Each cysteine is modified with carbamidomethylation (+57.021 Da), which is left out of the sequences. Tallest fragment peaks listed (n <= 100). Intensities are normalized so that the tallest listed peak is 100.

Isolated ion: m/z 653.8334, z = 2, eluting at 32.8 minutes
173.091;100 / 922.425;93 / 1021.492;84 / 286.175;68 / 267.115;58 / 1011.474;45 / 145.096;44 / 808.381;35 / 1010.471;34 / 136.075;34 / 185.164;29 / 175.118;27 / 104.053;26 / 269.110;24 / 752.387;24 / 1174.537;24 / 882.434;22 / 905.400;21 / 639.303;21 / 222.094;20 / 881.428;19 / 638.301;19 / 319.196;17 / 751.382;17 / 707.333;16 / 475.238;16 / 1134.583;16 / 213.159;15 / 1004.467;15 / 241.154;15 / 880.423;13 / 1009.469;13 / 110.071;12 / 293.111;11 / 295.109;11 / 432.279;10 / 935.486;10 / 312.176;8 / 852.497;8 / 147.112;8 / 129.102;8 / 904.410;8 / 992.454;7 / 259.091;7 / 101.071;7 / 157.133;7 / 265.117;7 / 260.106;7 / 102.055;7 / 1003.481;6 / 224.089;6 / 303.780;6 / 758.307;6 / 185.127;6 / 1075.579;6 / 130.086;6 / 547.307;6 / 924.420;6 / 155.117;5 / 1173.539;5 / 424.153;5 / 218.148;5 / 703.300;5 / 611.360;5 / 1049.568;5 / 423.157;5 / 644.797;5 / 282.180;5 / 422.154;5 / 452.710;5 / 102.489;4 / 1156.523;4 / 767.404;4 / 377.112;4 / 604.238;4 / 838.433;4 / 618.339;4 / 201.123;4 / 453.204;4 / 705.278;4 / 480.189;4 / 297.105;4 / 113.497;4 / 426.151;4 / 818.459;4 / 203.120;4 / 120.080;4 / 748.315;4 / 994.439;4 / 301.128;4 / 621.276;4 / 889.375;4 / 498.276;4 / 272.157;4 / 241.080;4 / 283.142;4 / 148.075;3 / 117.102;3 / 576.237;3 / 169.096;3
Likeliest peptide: TAIVNTCDLTAK [0.99]
Elemental formula: C54H95N15O20S; Explained intensity: 46%; Bond coverage: 10 of 11; From protein: Uncharacterized protein LOC116303960 (LOC116303960, A0A6P8IT64); Measured neutral mass: 1305.652 Da
Peak labels:
| m/z | ion |
|---|---|
| 147.112 | y1 |
| 218.148 | y2 |
| 319.196 | y3 |
| 432.279 | y4 |
| 547.307 | y5 |
| 707.333 | y6 |
| 808.381 | y7 |
| 922.425 | y8 |
| 1021.492 | y9 |
| 1134.583 | y10 |
| 173.091 | b2 |
| 286.175 | b3 |
| 129.102 | y1-H2O |
| 130.086 | y1-NH3 |
| 201.123 | y2-NH3 |
| 904.410 | y8-H2O |
| 905.400 | y8-NH3 |
| 452.710 | y8-H2O++ |
| 453.204 | y8-NH3++ |
| 1003.481 | y9-H2O |
| 1004.467 | y9-NH3 |
| 145.096 | a2 |
| 157.133 | internal AI-CO |
| 185.127 | internal AI |
| 185.164 | internal IV-CO |
| 213.159 | internal IV |
| 377.112 | internal TCD |

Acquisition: The sample was obtained from Actinia fragacea. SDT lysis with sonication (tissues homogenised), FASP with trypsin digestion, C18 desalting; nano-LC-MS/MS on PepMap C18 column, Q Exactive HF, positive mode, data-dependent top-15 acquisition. The protease here was trypsin. Run on Q Exactive HF, fragmented with HCD.